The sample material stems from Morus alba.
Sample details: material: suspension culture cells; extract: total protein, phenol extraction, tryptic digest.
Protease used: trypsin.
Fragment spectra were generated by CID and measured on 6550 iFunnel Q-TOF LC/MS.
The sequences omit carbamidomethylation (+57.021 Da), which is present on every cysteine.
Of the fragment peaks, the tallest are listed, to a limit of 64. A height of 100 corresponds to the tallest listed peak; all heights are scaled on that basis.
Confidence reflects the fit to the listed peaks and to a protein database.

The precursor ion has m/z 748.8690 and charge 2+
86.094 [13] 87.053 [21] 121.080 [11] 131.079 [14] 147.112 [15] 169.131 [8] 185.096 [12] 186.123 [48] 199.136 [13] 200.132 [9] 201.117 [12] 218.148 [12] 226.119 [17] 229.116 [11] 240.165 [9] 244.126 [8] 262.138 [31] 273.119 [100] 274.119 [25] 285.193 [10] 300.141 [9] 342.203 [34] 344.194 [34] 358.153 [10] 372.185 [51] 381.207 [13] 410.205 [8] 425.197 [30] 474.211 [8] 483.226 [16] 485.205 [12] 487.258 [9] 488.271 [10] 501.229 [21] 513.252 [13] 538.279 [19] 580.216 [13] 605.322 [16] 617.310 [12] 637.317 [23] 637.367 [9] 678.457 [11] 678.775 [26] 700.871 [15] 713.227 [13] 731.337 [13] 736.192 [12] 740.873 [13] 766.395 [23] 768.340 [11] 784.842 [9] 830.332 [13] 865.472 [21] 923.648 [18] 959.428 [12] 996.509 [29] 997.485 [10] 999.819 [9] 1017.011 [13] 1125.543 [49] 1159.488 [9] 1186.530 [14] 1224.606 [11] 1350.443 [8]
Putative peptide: TGNVEMVEVIYDK
Probability: 0.99
Also possible: none in contention
Modified residues: none
Explained intensity: 47%
Bond coverage: 10 of 12
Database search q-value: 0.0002
Observed mass: 1495.723 Da
Residues the ladder does not order: T1-N3
Labelled peaks:
86.094 [13] [immonium L/I] 87.053 [21] [?] 121.080 [11] [?] 131.079 [14] [?] 147.112 [15] [y1] 169.131 [8] [?] 185.096 [12] [?] 186.123 [48] [?] 199.136 [13] [?] 200.132 [9] [?] 201.117 [12] [?] 218.148 [12] [?] 226.119 [17] [?] 229.116 [11] [int(VE)] 240.165 [9] [?] 244.126 [8] [y2-H2O] 262.138 [31] [y2] 273.119 [100] [b3] 274.119 [25] [?] 285.193 [10] [?] 300.141 [9] [?] 342.203 [34] [int(EVI)] 344.194 [34] [a4] 358.153 [10] [?] 372.185 [51] [b4] 381.207 [13] [?] 410.205 [8] [?] 425.197 [30] [y3] 474.211 [8] [?] 483.226 [16] [b5-H2O] 485.205 [12] [?] 487.258 [9] [?] 488.271 [10] [?] 501.229 [21] [b5] 513.252 [13] [?] 538.279 [19] [y4] 580.216 [13] [?] 605.322 [16] [?] 617.310 [12] [?] 637.317 [23] [?] 637.367 [9] [y5] 678.457 [11] [?] 678.775 [26] [?] 700.871 [15] [?] 713.227 [13] [?] 731.337 [13] [b7] 736.192 [12] [?] 740.873 [13] [?] 766.395 [23] [y6] 768.340 [11] [?] 784.842 [9] [?] 830.332 [13] [?] 865.472 [21] [y7] 923.648 [18] [?] 959.428 [12] [?] 996.509 [29] [y8] 997.485 [10] [?] 999.819 [9] [?] 1017.011 [13] [?] 1125.543 [49] [y9] 1159.488 [9] [?] 1186.530 [14] [?] 1224.606 [11] [y10] 1350.443 [8] [?]